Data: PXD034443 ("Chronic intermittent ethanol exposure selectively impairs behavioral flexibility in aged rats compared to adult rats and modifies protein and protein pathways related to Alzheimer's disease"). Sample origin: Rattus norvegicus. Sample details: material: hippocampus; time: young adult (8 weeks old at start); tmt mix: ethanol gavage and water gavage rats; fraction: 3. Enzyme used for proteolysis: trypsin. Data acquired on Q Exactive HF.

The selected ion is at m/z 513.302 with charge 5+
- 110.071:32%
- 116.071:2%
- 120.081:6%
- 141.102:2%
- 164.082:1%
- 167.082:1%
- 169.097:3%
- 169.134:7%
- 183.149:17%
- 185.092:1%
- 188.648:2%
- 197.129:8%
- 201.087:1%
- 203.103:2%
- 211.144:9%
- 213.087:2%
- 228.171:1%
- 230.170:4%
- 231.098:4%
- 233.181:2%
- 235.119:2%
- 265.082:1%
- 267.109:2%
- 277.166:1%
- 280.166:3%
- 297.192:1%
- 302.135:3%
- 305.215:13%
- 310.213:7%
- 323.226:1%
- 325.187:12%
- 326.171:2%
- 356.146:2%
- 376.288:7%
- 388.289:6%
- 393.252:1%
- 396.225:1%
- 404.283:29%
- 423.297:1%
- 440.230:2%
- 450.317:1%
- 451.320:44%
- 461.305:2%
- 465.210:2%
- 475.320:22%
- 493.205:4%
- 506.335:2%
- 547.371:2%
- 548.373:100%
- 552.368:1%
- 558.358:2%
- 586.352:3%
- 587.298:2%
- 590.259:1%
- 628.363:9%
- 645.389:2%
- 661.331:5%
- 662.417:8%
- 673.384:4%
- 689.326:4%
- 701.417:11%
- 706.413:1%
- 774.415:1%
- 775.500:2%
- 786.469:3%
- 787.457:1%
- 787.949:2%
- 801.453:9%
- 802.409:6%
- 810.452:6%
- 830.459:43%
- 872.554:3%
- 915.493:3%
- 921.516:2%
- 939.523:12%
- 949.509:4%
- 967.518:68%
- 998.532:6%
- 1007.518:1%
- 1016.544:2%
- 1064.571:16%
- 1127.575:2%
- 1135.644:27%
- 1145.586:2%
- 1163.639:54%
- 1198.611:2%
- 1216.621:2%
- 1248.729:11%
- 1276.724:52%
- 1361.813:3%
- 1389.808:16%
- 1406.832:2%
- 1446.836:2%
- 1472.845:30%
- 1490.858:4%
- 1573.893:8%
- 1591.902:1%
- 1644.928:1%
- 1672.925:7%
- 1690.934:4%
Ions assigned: 451.32: y1, 548.37: y2, 662.42: y3, 775.50: y4, 872.55: y5, 404.28: b1, 475.32: b2, 701.42: b4, 830.46: b5, 967.52: b6, 1064.57: b7, 1163.64: b8, 1276.72: b9, 1389.81: b10, 1490.86: b11, 810.45: b12++, 1690.93: b13, 645.39: y3-NH3, 949.51: b6-H2O, 1472.85: b11-H2O, 801.45: b12-H2O++, 1672.93: b13-H2O, 376.29: a1, 939.52: a6, 1135.64: a8, 1248.73: a9, 1361.81: a10, 141.10: int AP-CO, 169.10: int AP, 169.13: int PV-CO, 183.15: int PL-CO, 197.13: int PV, 201.09: int EA, 203.10: int TE-CO, 211.14: int PL, 213.09: int TE-H2O, 231.10: int TE, 235.12: int HP, 267.11: int EH, 302.14: int TEA, 310.21: int PVL, 325.19: int PLN, 356.15: int PEE, 396.23: int APLN, 423.30: int PVLL, 493.21: int PEEH, 590.26: int PEEHP, 689.33: int PEEHPV, 110.07: imm. H, 305.22: whole tag
Candidate peptides: {"[TMTpro]-VAPEEHPVLLTEAPLNPK[TMTpro]": 0.99}
Explained intensity: 86%
Bond coverage: 16 of 17
Observed mass: 2561.474 Da
Residues the ladder does not order: P3-E4